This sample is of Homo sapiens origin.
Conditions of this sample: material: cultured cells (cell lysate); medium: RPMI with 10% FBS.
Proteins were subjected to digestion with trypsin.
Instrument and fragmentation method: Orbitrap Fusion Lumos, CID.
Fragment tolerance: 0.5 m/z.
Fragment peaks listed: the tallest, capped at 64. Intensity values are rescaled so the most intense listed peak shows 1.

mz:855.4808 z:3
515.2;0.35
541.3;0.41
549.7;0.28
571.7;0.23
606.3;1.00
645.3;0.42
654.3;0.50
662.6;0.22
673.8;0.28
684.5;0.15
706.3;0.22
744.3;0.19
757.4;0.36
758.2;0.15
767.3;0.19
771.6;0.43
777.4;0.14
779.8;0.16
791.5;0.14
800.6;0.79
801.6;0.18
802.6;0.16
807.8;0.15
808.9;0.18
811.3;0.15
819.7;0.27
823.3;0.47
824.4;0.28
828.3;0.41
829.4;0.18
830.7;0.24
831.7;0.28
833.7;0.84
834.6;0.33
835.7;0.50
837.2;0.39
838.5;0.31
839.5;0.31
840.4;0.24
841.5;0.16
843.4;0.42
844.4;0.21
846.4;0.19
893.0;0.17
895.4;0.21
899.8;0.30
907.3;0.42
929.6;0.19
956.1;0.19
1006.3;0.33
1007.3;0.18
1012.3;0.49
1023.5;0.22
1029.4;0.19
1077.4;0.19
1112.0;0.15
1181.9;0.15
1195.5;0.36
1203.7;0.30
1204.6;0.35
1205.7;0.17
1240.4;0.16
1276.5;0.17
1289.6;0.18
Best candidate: (+229.16)-SGAGVGVLNNLLYAVGGHDGPLVR 0.90
Calculated mass: 2563.4074 Da | Precursor error: +5.1 ppm | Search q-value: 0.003 | Organism: Homo sapiens | Neutral mass: 2563.421 Da | Order not shown by the fragments: S1-V7, L8-L12, G16-D19, G20-V23
Fragment assignments: y5 = 541.3, b7 = 757.4, b7+i = 758.2, b14(2+) = 779.8, y9 = 907.3, y10 = 1006.3, y10+i = 1007.3, b19(2+) = 1012.3, y11 = 1077.4, b23(2+) = 1195.5, y12 = 1240.4